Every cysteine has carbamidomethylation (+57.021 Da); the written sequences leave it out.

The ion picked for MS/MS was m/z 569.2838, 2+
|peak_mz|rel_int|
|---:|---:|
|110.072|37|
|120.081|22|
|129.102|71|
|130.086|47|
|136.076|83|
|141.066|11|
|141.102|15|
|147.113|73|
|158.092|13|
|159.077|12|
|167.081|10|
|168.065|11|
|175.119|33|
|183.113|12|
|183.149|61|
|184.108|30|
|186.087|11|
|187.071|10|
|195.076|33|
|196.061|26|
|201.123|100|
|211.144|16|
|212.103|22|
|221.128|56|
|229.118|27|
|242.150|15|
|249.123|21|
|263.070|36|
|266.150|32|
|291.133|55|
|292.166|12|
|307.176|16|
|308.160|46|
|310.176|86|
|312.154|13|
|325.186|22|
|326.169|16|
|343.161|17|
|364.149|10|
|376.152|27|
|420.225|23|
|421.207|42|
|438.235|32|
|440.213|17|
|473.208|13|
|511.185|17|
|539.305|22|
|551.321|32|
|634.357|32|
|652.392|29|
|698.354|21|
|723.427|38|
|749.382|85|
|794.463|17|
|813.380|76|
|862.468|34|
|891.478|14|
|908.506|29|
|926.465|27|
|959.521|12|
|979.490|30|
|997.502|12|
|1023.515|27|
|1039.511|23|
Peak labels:
147.113	y1
310.176	y2
438.235	y3
551.321	y4
698.354	y5
813.380	y6
926.465	y7
1023.515	y8
212.103	b2
325.186	b3
440.213	b4
129.102	y1-H2O
130.086	y1-NH3
292.166	y2-H2O
420.225	y3-H2O
421.207	y3-NH3
634.357	y5-CH4SO
749.382	y6-CH4SO
862.468	y7-CH4SO
959.521	y8-CH4SO
195.076	b2-NH3
307.176	b3-H2O
308.160	b3-NH3
184.108	a2
326.169	PLD internal
376.152	LDM[Oxidation] internal
473.208	PLDM[Oxidation] internal
136.076	imm(Y)
ID: NPLDM[Oxidation]IQYK, 99%
Calculated mass: 1136.5536 Da
Precursor mass error: -0.5 ppm
Intensity explained: 54%

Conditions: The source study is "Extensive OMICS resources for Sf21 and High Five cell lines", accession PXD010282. The study covers Spodoptera frugiperda and Trichoplusia ni. Recorded for this sample: strain: Sf21; material: cells; extract: tryptic peptides, high pH reversed-phase prefractionated; method: MaxQuant Andromeda peak list, HCD FTMS. Digest: trypsin. Multiply charged fragments may be listed at their singly charged m/z, since the data were charge-deconvoluted.